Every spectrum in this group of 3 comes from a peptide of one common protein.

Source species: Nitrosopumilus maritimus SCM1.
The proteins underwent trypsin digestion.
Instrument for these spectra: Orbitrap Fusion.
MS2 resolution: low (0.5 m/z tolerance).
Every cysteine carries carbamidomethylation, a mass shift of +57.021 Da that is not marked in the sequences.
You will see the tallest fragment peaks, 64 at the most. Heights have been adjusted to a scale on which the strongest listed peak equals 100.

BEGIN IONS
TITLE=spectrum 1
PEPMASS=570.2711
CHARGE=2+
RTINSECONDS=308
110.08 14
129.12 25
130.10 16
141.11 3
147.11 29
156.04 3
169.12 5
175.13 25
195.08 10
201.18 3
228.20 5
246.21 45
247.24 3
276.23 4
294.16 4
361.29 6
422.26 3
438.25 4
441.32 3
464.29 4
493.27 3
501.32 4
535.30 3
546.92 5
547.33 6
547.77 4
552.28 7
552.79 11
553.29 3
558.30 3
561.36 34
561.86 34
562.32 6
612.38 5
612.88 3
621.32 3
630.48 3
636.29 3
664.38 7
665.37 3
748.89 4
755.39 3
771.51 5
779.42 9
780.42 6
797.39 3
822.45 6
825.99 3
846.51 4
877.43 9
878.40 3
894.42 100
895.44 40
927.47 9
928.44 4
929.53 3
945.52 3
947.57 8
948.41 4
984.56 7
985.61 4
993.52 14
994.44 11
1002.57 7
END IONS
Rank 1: RNYTEDDVK - 99%
Peak labels: 147.11 y1 | 246.21 y2 | 361.29 y3 | 535.30 b4 | 664.38 b5 | 779.42 b6 | 894.42 b7 | 993.52 b8 | 228.20 y2-H2O | 877.43 b7-NH3 | 129.12 a1 or y1-H2O | 561.36 p-H2O(2+) | 665.37 b5 M+1 | 878.40 b7-NH3 M+1 | 895.44 b7 M+1 | 994.44 b8 M+1

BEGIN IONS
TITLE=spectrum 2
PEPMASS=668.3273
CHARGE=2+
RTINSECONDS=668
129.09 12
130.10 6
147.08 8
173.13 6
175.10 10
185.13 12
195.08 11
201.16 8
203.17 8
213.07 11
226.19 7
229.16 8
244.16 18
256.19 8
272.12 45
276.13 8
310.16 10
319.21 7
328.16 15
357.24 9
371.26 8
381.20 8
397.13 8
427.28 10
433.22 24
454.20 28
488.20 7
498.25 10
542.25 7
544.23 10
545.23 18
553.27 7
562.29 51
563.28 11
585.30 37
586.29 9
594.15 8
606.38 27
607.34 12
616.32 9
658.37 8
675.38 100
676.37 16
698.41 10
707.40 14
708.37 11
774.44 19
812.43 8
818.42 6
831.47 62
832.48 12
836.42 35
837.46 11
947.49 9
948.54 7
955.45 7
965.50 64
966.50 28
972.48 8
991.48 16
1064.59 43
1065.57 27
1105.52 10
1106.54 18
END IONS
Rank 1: DGVVEETPQAYK - 99%
Peak labels: 147.08 y1 | 310.16 y2 | 381.20 y3 | 606.38 y5 | 707.40 y6 | 836.42 y7 | 965.50 y8 | 1064.59 y9 | 173.13 b2 | 272.12 b3 | 371.26 b4 | 955.45 b9 | 129.09 y1-H2O | 818.42 y7-H2O | 947.49 y8-H2O | 244.16 a3 | 607.34 y5 M+1 | 837.46 y7 M+1 | 966.50 y8 M+1 | 1065.57 y9 M+1

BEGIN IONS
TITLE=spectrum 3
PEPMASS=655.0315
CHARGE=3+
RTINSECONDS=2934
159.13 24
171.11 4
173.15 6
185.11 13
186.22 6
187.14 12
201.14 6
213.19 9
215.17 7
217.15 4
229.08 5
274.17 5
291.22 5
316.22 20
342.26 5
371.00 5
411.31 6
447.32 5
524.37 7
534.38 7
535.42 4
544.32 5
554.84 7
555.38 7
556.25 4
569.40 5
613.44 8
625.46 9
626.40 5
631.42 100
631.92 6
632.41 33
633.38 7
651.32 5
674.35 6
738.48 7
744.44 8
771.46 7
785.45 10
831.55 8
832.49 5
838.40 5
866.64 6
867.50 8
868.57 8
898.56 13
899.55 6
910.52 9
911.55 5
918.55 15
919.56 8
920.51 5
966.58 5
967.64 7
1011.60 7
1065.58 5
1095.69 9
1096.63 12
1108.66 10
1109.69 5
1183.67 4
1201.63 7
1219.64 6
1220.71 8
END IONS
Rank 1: LKDLVTDLFSSIPSGVGSK - 99%
Peak labels: 291.22 y3 | 447.32 y5 | 534.38 y6 | 631.42 y7 | 316.22 y7(2+) | 744.44 y8 | 831.55 y9 | 918.55 y10 | 1065.58 y11 | 569.40 b5 | 785.45 b7 | 898.56 b8 | 1219.64 b11 | 217.15 y2-NH3 | 274.17 y3-NH3 | 613.44 y7-H2O | 832.49 y9 M+1 | 899.55 b8 M+1 | 919.56 y10 M+1

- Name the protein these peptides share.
  tRNA-splicing ligase RtcB (rtcB, A9A3T7).

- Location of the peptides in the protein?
  LKDLVTDLFSSIPSGVGSK (118-136), RNYTEDDVK (418-426), DGVVEETPQAYK (442-453).

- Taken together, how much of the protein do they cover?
  Of the 482 residues in the protein, the peptides cover 40, or 8%.